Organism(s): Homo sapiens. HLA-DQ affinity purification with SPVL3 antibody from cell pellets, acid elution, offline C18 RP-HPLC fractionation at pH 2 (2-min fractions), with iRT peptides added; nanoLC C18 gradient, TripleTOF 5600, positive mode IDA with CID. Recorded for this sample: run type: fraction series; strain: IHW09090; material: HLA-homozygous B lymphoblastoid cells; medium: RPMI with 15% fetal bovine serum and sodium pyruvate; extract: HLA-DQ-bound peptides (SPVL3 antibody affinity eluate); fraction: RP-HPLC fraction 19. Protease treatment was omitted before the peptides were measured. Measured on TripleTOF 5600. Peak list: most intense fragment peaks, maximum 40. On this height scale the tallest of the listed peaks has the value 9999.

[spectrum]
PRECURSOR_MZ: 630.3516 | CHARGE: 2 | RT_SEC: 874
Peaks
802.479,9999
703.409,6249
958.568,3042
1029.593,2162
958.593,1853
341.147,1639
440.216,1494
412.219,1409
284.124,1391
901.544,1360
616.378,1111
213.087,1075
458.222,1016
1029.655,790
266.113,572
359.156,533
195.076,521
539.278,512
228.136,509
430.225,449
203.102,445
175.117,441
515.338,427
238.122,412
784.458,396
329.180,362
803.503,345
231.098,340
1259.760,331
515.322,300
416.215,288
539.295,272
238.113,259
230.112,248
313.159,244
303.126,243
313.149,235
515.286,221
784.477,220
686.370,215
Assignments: [(175.12, "y1"), (515.32, "y4"), (616.38, "y5"), (703.41, "y6"), (802.48, "y7"), (901.54, "y8"), (958.57, "y9"), (1029.59, "y10"), (231.10, "b2"), (359.16, "b4"), (458.22, "b5"), (784.48, "y7-H2O"), (213.09, "b2-H2O"), (284.12, "b3-H2O"), (341.15, "b4-H2O"), (440.22, "b5-H2O"), (539.28, "b6-H2O"), (203.10, "a2"), (228.14, "NL internal"), (230.11, "TAG internal"), (329.18, "TNL internal"), (416.22, "STNL internal")]
Possible peptides:
- ETAGVVSTNLIR (prob. 99%)
PTMs: none
Calculated monoisotopic mass: 1258.6881 Da
Intensity explained: 79%
Backbone bonds with an ion: 8 of 11
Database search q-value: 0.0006
Source protein: HLA class II histocompatibility antigen, DP beta 1 chain (HLA-DPB1, P04440)
Taxon: Homo sapiens
Neutral mass: 1258.689 Da
Stretches of unproven order: E1-T2, N9-I11